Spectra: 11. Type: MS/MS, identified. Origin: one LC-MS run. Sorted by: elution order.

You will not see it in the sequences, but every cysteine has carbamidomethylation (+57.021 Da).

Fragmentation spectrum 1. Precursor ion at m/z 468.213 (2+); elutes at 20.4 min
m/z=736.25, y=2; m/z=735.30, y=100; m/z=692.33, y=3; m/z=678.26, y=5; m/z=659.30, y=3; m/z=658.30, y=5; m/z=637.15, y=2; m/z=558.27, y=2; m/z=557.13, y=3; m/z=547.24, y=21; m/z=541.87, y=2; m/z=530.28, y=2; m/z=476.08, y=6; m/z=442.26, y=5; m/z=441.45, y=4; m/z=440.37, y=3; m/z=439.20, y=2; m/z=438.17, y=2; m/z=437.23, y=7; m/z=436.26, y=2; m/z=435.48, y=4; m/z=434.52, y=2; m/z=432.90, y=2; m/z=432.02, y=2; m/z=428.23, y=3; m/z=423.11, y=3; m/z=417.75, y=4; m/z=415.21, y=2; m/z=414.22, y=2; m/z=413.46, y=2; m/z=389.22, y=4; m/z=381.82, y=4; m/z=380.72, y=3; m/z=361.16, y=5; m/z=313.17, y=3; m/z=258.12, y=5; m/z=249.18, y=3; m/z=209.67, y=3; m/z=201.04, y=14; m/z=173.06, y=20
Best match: TVGMADGER - almost certain
Monoisotopic mass: 934.4178 Da | Precursor neutral mass: 934.411 Da | Residues the ladder does not order: A5-D6, G7-R9
What each peak is:
361.16	y3
547.24	y5
678.26	y6
735.30	y7
417.75	y8^2+
201.04	b2
258.12	b3
389.22	b4
530.28	y5-NH3
442.26	b5-H2O
557.13	b6-H2O
173.06	a2
736.25	y7 iso1

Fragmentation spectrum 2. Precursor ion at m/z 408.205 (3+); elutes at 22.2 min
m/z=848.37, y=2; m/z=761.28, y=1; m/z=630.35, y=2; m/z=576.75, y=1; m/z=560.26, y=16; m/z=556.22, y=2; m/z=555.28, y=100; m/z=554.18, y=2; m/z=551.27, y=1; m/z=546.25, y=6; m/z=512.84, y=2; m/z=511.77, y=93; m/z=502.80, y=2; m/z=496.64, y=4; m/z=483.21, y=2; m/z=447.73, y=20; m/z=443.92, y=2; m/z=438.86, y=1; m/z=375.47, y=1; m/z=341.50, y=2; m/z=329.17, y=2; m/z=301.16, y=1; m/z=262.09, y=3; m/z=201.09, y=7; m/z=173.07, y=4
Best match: ISGAPDKYESR - almost certain
Monoisotopic mass: 1221.5990 Da | Precursor neutral mass: 1221.593 Da | Residues the ladder does not order: P5-K7, Y8-E9, S10-R11
What each peak is:
262.09	y2
554.18	y4
447.73	y7^2+
483.21	y8^2+
511.77	y9^2+
555.28	y10^2+
201.09	b2
546.25	y10-H2O^2+
173.07	a2

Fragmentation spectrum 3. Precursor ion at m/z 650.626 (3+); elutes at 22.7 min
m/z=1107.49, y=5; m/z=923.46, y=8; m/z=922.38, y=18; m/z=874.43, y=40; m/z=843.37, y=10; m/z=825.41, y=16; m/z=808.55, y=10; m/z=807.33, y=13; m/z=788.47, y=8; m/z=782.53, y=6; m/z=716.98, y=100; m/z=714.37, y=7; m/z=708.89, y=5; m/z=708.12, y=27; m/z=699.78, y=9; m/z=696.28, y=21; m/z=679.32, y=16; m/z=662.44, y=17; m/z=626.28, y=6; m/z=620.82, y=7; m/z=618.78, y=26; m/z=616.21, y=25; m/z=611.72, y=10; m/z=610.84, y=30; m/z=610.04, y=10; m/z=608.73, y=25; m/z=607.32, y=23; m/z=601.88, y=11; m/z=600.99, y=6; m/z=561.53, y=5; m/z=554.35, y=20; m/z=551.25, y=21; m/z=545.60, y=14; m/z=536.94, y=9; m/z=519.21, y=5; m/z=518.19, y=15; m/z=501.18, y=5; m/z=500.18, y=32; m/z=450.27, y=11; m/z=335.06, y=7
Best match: EKEMPVEGQDQQTDSTK - almost certain
Monoisotopic mass: 1948.8684 Da | Precursor neutral mass: 1948.856 Da | Residues the ladder does not order: E1-E3, P5-V6, G8-Q9, S15-K17
What each peak is:
335.06	y3
450.27	y4
551.25	y5
679.32	y6
807.33	y7
922.38	y8
1107.49	y10
554.35	y10^2+
618.78	y11^2+
716.98	y13^2+
782.53	y14^2+
518.19	b4
714.37	b6
843.37	b7
500.18	b4-H2O
696.28	b6-H2O
825.41	b7-H2O
519.21	b4 iso1
923.46	y8 iso1

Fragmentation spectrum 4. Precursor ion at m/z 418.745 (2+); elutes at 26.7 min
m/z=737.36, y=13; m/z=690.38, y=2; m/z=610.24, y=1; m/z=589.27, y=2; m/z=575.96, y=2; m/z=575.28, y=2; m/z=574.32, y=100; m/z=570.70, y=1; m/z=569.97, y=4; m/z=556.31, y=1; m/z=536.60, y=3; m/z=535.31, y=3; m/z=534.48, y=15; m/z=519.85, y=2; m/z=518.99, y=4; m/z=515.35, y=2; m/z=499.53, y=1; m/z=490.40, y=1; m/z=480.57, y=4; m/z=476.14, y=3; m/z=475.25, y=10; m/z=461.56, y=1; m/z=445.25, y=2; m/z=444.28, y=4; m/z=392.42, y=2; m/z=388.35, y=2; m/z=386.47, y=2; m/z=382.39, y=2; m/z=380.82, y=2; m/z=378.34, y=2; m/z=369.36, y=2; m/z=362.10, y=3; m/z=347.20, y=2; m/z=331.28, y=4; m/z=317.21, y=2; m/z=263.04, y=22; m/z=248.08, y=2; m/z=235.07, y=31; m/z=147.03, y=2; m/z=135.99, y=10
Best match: VYVQVTK - almost certain
Monoisotopic mass: 835.4804 Da | Precursor neutral mass: 835.475 Da | Residues the ladder does not order: none
What each peak is:
147.03	y1
248.08	y2
347.20	y3
475.25	y4
574.32	y5
737.36	y6
369.36	y6^2+
263.04	b2
362.10	b3
589.27	b5
235.07	a2
135.99	imm(Y)
476.14	y4 iso1
575.28	y5 iso1

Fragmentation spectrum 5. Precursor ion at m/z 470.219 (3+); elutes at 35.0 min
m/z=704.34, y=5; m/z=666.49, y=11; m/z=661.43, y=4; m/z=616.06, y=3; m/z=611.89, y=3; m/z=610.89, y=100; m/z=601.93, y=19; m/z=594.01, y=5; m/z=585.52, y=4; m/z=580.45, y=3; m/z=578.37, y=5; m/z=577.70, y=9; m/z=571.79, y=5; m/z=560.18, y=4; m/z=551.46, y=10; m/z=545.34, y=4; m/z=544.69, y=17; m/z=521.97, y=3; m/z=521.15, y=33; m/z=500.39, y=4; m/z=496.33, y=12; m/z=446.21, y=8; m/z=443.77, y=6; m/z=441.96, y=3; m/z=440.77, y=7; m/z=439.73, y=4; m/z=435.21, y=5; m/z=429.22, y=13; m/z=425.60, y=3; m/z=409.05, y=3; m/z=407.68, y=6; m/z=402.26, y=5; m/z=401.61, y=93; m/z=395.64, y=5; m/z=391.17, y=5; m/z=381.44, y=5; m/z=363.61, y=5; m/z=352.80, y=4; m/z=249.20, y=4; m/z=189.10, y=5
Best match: STTQTWSFHEGK - almost certain
Monoisotopic mass: 1407.6419 Da | Precursor neutral mass: 1407.635 Da | Residues the ladder does not order: T3-Q4, T5-W6, S7-K12
What each peak is:
704.34	y6
352.80	y6^2+
496.33	y8^2+
610.89	y10^2+
661.43	y11^2+
189.10	b2
551.46	y9-H2O^2+
601.93	y10-H2O^2+

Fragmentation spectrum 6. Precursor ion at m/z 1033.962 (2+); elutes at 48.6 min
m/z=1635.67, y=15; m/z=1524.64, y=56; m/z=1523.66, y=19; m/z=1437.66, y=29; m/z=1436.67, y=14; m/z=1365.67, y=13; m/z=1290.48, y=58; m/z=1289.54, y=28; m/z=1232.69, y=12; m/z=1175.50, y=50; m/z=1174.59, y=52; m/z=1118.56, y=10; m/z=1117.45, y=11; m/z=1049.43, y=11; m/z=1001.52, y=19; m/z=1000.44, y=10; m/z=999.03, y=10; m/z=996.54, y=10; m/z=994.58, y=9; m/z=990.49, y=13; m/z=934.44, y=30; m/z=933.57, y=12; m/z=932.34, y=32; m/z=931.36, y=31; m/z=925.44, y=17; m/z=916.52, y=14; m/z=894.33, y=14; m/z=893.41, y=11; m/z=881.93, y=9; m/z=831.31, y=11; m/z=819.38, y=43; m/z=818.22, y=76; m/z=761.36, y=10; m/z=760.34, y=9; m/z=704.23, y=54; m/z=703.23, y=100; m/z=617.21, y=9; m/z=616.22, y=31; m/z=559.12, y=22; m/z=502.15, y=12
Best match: TVSQQSFDGVSLDSGGPDDR - almost certain
Monoisotopic mass: 2065.9189 Da | Precursor neutral mass: 2065.909 Da | Residues the ladder does not order: T1-Q5, P17-R20
What each peak is:
502.15	y4
559.12	y5
616.22	y6
703.23	y7
818.22	y8
931.36	y9
1117.45	y11
1174.59	y12
1289.54	y13
1436.67	y14
1523.66	y15
893.41	b8
1049.43	b10
1000.44	y10-H2O
760.34	b7-H2O
761.36	b7-NH3
932.34	b9-H2O
617.21	y6 iso1
704.23	y7 iso1
819.38	y8 iso1

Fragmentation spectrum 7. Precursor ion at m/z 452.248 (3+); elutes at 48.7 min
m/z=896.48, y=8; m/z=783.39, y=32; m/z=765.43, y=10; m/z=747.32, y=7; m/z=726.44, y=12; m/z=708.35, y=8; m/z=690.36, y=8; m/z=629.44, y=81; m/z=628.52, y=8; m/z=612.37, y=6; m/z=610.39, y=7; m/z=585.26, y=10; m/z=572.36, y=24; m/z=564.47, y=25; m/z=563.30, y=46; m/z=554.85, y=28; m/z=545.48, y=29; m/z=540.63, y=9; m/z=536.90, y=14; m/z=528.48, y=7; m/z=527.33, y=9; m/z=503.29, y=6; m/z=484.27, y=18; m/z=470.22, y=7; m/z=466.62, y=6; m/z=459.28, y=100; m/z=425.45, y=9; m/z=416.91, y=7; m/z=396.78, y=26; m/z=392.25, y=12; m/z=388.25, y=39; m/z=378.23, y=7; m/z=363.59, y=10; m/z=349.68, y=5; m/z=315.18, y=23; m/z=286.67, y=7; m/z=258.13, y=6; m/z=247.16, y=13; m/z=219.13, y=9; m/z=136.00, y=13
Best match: VFASTGYGIAIQK - almost certain
Monoisotopic mass: 1353.7293 Da | Precursor neutral mass: 1353.722 Da | Residues the ladder does not order: A3-T5, Q12-K13
What each peak is:
388.25	y3
459.28	y4
572.36	y5
286.67	y5^2+
629.44	y6
315.18	y6^2+
396.78	y7^2+
425.45	y8^2+
554.85	y11^2+
628.52	y12^2+
247.16	b2
563.30	b6
726.44	b7
363.59	b7^2+
783.39	b8
392.25	b8^2+
896.48	b9
484.27	b10^2+
540.63	b11^2+
258.13	y2-NH3
612.37	y6-NH3
708.35	b7-H2O
219.13	a2
136.00	imm(Y)

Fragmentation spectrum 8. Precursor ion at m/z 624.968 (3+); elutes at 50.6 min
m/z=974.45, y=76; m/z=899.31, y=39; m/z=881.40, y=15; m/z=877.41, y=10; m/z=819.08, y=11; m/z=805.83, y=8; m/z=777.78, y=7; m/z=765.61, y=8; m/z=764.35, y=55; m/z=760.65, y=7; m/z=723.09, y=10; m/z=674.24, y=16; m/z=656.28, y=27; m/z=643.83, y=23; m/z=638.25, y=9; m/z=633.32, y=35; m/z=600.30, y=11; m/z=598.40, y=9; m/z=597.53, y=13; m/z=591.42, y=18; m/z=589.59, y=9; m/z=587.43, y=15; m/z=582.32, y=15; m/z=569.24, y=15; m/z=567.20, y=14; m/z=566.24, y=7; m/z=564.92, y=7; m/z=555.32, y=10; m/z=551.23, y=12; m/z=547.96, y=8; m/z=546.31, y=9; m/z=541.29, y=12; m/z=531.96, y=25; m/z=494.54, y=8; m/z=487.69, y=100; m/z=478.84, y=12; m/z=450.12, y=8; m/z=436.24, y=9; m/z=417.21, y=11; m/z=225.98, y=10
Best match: EKDDVSPQPLMTDLER - almost certain
Monoisotopic mass: 1871.8935 Da | Precursor neutral mass: 1871.882 Da | Residues the ladder does not order: E1-V5, P7-Q8, T12-D13, L14-R16
What each peak is:
417.21	y3
633.32	y5
764.35	y6
877.41	y7
974.45	y8
487.69	y8^2+
600.30	y10^2+
643.83	y11^2+
674.24	b6
899.31	b8
450.12	b8^2+
555.32	b10^2+
478.84	y8-H2O^2+
591.42	y10-H2O^2+
569.24	b5-H2O
656.28	b6-H2O
881.40	b8-H2O
546.31	b10-H2O^2+

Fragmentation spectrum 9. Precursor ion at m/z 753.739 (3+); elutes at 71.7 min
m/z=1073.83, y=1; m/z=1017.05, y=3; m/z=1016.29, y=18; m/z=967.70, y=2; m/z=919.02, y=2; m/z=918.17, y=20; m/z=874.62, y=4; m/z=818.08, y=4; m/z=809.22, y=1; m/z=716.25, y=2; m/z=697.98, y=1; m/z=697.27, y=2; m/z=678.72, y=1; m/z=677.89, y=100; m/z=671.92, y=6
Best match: LDPVSLQILQTWNTSYPKR - highly likely
Monoisotopic mass: 2258.2059 Da | Precursor neutral mass: 2258.195 Da | Residues the ladder does not order: L1-D2, Q7-R19
What each peak is:
818.08	y13^2+
874.62	y14^2+
918.17	y15^2+
967.70	y16^2+
1016.29	y17^2+
677.89	y17^3+

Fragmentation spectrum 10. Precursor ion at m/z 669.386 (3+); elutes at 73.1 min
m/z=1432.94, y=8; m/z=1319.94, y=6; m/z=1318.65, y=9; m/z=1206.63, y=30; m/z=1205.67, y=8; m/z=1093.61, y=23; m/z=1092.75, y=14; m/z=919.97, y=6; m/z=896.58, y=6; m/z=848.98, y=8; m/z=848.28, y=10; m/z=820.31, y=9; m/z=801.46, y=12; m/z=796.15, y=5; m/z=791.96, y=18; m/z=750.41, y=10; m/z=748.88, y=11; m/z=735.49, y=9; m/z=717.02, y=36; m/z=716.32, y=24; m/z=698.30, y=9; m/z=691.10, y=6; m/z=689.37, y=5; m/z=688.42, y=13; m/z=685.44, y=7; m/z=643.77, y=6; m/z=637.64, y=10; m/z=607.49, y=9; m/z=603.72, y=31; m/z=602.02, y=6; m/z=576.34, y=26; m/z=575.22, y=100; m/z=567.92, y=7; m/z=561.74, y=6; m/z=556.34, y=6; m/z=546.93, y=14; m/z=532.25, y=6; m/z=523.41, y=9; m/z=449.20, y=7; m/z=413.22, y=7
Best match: ILLDIEAGAPVLLIPESSR - highly likely
Monoisotopic mass: 2005.1459 Da | Precursor neutral mass: 2005.136 Da | Residues the ladder does not order: I1-G8, A9-V11, P15-R19
What each peak is:
575.22	y5
688.42	y6
801.46	y7
413.22	b8^2+
1092.75	b11
1205.67	b12
603.72	b12^2+
1318.65	b13
716.32	b14^2+
1093.61	y10-NH3
750.41	b7-H2O
546.93	b11^2+ or y10-H2O^2+
576.34	y5 iso1
689.37	y6 iso1

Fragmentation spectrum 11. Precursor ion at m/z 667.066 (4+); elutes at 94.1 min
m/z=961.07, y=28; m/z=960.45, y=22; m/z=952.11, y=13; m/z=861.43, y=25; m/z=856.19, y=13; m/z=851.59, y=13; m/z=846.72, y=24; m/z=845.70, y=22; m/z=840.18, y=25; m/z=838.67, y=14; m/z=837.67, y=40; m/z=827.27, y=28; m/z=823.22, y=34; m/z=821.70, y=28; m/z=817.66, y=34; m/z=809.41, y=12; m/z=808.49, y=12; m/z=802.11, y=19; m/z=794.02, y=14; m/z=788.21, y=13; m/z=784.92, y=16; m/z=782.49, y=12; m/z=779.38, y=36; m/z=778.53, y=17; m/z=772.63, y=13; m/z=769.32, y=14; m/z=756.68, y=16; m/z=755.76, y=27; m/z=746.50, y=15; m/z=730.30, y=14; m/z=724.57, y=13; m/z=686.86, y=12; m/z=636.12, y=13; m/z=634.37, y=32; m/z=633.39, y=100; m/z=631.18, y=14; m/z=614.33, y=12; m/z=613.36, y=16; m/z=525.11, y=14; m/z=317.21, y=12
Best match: VHYAYQTNASTYEYIDIPFQNK - highly likely
Monoisotopic mass: 2664.2496 Da | Precursor neutral mass: 2664.235 Da | Residues the ladder does not order: V1-A9, S10-Y14, P18-K22
What each peak is:
633.39	y5
746.50	y6
861.43	y7
525.11	b9^2+
846.72	b14^2+
837.67	b14-H2O^2+
960.45	b16^2+ or b8-NH3

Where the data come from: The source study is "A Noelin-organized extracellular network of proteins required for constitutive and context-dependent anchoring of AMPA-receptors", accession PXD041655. Species listed for the study: Mus musculus and Rattus norvegicus. Sample details: method: Orbitrap Elite, nanoLC-MS/MS, CID top-10, positive; genotype: wild type; treatment: affinity purification with anti-His-tag antibody. Digested with trypsin. The data were collected using CID fragmentation. Expect fragment mass errors of up to 0.5 m/z.